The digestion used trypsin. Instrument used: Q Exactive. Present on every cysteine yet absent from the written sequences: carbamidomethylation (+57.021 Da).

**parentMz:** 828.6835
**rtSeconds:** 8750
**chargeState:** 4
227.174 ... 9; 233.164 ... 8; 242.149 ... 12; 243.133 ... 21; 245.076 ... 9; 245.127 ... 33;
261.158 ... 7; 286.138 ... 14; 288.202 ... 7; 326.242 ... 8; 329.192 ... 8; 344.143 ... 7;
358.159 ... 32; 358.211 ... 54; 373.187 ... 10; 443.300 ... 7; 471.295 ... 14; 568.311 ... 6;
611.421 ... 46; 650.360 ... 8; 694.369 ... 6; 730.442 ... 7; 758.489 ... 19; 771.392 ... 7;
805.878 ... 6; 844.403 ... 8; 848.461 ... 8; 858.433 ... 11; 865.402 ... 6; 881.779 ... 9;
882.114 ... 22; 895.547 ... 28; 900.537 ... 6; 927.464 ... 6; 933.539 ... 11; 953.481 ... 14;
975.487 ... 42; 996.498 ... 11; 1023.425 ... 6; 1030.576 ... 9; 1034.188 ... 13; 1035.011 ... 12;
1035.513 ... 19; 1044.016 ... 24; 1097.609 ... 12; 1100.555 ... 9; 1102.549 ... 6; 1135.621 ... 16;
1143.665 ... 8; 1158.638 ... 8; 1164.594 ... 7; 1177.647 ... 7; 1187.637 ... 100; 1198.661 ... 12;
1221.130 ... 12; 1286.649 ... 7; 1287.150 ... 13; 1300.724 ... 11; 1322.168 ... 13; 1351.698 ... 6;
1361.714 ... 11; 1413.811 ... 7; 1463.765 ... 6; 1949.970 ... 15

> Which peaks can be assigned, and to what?
- y2+, 288.202
- y5+, 611.421
- y6+, 758.489
- y7+, 895.547
- y9+, 1097.609
- y10+, 1198.661
- y11+, 1361.714
- y16+, 1949.970
- y16++, 975.487
- y17++, 1044.016
- y18++, 1100.555
- y19++, 1164.594
- y20++, 1221.130
- y21++, 1286.649
- y22++, 1322.168
- y22+++, 881.779
- b3+, 326.242
- y17-H2O++, 1035.011
- int(DVA), 286.138
- int(EDV), 344.143
- int(LED), 358.159
- int(FPI), 358.211
- int(MLQ), 373.187
- int(FPII), 471.295
- y22+++ M+1, 882.114
- y17-H2O++ M+1, 1035.513
- y21++ M+1, 1287.150

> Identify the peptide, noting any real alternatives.
VILEDVAMLQIHPDQFTYTSDHFPIIIR
Match probability: 99%
Not ruled out: -

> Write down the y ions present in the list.
y2, y5, y6, y7, y9, y10, y11, y16, y17, y18, y19, y20, y21 and y22.

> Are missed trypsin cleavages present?
Missed cleavages: none.

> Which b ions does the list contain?
b3.

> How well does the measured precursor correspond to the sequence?
Calculated m/z: 828.6838; error: -0.3 ppm.